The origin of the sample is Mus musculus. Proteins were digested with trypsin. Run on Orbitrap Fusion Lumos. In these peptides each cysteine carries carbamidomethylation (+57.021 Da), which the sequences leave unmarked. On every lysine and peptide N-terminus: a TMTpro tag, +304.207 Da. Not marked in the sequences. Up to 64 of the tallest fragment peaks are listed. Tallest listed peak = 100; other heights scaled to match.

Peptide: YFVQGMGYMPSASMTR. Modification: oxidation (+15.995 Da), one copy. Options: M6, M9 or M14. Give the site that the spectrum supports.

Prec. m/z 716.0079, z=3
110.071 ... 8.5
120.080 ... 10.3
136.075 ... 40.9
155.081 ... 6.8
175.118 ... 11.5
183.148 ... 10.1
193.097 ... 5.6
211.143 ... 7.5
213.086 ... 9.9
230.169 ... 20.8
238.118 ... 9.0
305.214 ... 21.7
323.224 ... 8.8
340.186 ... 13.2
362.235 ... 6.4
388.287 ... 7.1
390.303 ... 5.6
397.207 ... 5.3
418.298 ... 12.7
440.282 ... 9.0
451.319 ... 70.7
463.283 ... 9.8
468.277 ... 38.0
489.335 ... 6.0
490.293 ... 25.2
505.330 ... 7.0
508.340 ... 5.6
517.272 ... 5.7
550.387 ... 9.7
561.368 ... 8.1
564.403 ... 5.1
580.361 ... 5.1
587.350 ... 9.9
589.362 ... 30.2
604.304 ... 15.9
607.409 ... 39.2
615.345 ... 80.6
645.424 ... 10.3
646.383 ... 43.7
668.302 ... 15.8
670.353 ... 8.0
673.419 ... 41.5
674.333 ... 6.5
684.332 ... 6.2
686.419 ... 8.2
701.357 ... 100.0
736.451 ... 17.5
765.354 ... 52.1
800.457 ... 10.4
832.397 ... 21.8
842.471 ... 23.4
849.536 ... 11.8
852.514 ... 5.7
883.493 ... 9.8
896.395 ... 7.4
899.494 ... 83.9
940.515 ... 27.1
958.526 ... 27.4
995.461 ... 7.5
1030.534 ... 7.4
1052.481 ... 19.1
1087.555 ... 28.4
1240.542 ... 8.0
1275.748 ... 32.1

M14, not M9, is consistent with y(6) at 668.302 and y(7) at 765.354. Judged by y(6) at 668.302, y(7) at 765.354 and b(7) at 1087.555, the fit is to M14 and not to M6. The modified residue is M14: YFVQGMGYMPSASM[+15.9949]TR.

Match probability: 99%
Assigned peaks:
mz,ion
175.12,y(1)
668.30,y(6)
765.35,y(7)
896.40,y(8)
468.28,b(1)
615.35,b(2)
842.47,b(4)
899.49,b(5)
1030.53,b(6)
1087.56,b(7)
517.27,y(5)-CH4SO
604.30,y(6)-CH4SO
701.36,y(7)-CH4SO
832.40,y(8)-CH4SO
995.46,y(9)-CH4SO
1052.48,y(10)-CH4SO
1240.54,y(12)-CH4SO
440.28,a(1)
587.35,a(2)
686.42,a(3)
120.08,immonium F
136.08,immonium Y
305.21,whole tag
Probable second peptide in the scan: GQVGPGTGPLELEGVK [z=3] - y(1) 451.32, b(2) 490.29, y(2) 550.39, b(3) 589.36, y(3) 607.41, b(4) 646.38, y(4) 736.45, b(6) 800.46, y(5) 849.54, b(8) 958.53